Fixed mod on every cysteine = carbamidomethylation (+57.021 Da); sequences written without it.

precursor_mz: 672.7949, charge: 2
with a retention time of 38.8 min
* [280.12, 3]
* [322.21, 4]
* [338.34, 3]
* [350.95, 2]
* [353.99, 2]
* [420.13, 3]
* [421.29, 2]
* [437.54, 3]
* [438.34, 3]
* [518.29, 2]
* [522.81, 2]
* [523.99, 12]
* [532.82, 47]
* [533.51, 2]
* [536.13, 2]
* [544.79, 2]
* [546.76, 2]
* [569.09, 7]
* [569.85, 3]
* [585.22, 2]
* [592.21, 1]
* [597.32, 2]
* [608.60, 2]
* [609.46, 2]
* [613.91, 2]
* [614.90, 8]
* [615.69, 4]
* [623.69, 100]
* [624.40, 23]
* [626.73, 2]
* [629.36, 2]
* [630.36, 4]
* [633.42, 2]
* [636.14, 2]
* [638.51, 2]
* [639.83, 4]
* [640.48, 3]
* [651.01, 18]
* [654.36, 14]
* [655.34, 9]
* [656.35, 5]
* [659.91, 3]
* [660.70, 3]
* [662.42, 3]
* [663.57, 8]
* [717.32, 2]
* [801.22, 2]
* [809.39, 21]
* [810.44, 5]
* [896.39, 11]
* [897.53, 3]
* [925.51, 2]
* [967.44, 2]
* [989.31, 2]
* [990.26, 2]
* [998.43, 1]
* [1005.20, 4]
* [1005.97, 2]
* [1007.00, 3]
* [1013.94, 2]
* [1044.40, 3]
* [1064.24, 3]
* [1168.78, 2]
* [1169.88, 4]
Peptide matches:
- S(ph)LPASPSTSDFR (firm, 99%)
Molecular formula: C54H86N15O23P; Matched intensity: 47%; Cleavages seen: 4 of 11; Protein match: Afadin- and alpha-actinin-binding protein (Ssx2ip, Q8VC66); Measured neutral mass: 1343.575 Da; Residues the ladder does not order: S1-L2, P3-A4, P6-D10, F11-R12
Assignments: 623.69 p-98^2, 532.82 y10^2, 809.39 y7, 896.39 y8, 322.21 y2, 897.53 y8 iso1, 438.34 b5-98, 280.12 b3-98, 420.13 y3-17

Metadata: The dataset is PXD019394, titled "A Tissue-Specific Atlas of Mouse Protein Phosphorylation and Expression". organism=Mus musculus. Experimental condition: run type: fraction series; material: testis; extract: phosphopeptides, SCX-IMAC enrichment; fraction: 3. Protein cleavage by trypsin. Spectra from LTQ Orbitrap, fragmentation method CID. Fragment masses are of low resolution, good to about 0.5 m/z.